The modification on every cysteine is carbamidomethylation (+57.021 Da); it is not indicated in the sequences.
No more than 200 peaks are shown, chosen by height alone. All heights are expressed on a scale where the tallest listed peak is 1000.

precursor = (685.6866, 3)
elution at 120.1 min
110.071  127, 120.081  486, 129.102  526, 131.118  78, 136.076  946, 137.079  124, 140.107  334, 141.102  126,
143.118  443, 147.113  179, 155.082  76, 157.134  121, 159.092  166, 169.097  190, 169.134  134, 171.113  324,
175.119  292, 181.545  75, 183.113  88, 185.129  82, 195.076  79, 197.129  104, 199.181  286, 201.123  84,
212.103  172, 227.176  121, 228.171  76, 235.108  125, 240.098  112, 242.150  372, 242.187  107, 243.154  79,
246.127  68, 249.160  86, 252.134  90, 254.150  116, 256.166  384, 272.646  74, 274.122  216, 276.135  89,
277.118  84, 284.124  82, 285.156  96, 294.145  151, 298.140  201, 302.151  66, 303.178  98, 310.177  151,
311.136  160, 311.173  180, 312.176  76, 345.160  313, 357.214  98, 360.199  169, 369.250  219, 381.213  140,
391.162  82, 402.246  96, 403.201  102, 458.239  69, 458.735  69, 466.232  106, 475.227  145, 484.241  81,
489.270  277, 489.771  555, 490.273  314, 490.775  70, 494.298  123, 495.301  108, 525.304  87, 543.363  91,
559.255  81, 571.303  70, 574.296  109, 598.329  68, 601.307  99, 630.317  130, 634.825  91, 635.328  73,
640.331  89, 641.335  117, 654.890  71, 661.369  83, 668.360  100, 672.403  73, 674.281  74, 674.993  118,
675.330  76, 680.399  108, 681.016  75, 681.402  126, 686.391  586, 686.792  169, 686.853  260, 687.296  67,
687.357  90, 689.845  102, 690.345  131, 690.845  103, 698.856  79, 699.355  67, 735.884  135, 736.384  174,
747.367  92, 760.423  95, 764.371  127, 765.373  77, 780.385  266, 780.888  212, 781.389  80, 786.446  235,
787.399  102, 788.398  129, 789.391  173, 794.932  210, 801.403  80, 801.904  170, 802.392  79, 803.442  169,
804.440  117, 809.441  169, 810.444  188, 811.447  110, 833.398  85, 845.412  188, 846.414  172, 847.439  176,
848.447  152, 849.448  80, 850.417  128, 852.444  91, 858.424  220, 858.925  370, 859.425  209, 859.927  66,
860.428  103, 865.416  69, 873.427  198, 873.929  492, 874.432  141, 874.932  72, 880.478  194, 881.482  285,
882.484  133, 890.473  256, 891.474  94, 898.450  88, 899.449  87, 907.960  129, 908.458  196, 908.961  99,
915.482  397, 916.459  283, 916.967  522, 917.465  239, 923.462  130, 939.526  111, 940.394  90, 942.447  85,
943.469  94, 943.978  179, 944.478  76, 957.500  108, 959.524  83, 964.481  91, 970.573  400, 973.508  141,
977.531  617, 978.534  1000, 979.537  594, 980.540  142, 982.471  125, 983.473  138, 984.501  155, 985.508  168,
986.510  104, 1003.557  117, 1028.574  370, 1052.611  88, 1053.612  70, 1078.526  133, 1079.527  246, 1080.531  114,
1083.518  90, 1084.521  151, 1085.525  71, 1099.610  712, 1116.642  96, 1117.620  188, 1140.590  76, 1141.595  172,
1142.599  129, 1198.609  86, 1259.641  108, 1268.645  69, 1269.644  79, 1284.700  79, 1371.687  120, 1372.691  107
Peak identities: [(147.113, "y1"), (310.177, "y2"), (381.213, "y3"), (494.298, "y4"), (680.399, "y6"), (809.441, "y7"), (880.478, "y8"), (977.531, "y9"), (489.270, "y9(2+)"), (1140.590, "y10"), (1268.645, "y11"), (634.825, "y11(2+)"), (801.403, "y14(2+)"), (242.187, "b2"), (357.214, "b3"), (525.304, "b5"), (640.331, "b6"), (787.399, "b7"), (1078.526, "b9"), (129.102, "y1-H2O"), (959.524, "y9-H2O"), (254.150, "b5-H2O(2+)"), (120.081, "F immonium"), (136.076, "Y immonium"), (137.079, "Y immonium 13C"), (635.328, "y11(2+) 13C"), (1269.644, "y11 13C")]
Best candidate: LKDPAN(deam)FQYPAESVLAYK
Posterior probability: 0.90
Modified residues: deamidation on N6; Calculated mass: 2054.0361 Da; Mass error: +0.9 ppm; Share of listed intensity explained: 16%; Bond coverage: 15 of 17; Protein match: NAD(P)H dehydrogenase [quinone] 1 (NQO1, P15559); Position in protein: 60-77; Organism: Homo sapiens; Measured neutral mass: 2054.038 Da; Residues whose order the peaks leave open: L1-K2, S13-V14

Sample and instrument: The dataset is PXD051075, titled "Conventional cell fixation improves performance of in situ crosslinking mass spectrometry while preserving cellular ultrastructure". Species listed for the study: Escherichia coli and Homo sapiens. Conditions of this sample: strain: A549; material: cells; treatment: no fixation; dose: 1 mM labeling reagent; time: 30 min labeling; medium: Ham's F-12K with 10% FBS. Protease for the digest: trypsin. Mass spectrometer: Orbitrap Eclipse. Fragmentation method: HCD.